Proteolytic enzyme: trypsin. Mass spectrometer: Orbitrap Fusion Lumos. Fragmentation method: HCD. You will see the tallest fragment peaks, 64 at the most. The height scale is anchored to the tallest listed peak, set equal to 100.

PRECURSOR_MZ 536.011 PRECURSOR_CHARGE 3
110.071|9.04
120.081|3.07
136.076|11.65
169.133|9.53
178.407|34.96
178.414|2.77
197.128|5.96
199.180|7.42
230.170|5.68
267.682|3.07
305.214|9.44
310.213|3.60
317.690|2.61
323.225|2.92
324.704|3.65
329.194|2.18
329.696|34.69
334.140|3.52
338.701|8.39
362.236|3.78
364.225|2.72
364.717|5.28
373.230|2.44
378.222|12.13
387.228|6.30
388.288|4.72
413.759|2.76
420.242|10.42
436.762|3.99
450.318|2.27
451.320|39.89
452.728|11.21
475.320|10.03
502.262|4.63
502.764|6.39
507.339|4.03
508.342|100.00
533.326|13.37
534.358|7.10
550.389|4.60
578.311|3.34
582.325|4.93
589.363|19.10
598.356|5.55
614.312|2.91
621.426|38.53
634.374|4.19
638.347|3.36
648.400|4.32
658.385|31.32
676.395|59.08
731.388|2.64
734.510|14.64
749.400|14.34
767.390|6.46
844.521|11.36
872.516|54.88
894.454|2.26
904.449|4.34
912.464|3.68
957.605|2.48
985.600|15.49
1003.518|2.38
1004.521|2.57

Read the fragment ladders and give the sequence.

The precursor, m/z 536.011 with charge state 3+, has neutral mass 1605.011 Da.

In the y series, reading runs from the C-terminus and begins at water plus a proton (19.018):
y1 451.320: +432.302 = K(+304.21)
y2 508.342: +57.022 = G
y3 621.426: +113.084 = L/I
y4 734.510: +113.084 = L/I
From the last y ion to the whole peptide (MH+): 871.51 = an open gap

b ladder as read from the N-terminus, with a proton (1.007) as the base:
b1 362.236: +361.229 = G with the terminal +304.21
b2 475.320: +113.084 = L/I
b3 589.363: +114.043 = N
b4 676.395: +87.032 = S
b6 872.516: +196.121 = tentatively P + V, order unknown
b7 985.600: +113.084 = L/I
How far from the last b ion to MH+ minus water? 602.41 = an open gap

Reading, N- to C-terminus: [TMTpro]-GLNS<196.121>LLGK[TMTpro] (unresolved stretches are given as masses). L is written for L/I.

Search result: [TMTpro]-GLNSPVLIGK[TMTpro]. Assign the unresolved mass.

Gap 196.121 -> PV (196.121)
The peptide's calculated mass is 1605.011 Da.

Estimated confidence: very strong
Fragment assignments:
| m/z | ion |
|---|---|
| 169.133 | int PV-CO |
| 197.128 | int PV |
| 305.214 | tag ion |
| 310.213 | int PVL |
| 362.236 | b1 |
| 451.320 | y1 |
| 475.320 | b2 |
| 508.342 | y2 |
| 589.363 | b3 |
| 621.426 | y3 |
| 648.400 | a4 |
| 658.385 | b4-H2O |
| 676.395 | b4 |
| 734.510 | y4 |
| 844.521 | a6 |
| 872.516 | b6 |
| 957.605 | a7 |
| 985.600 | b7 |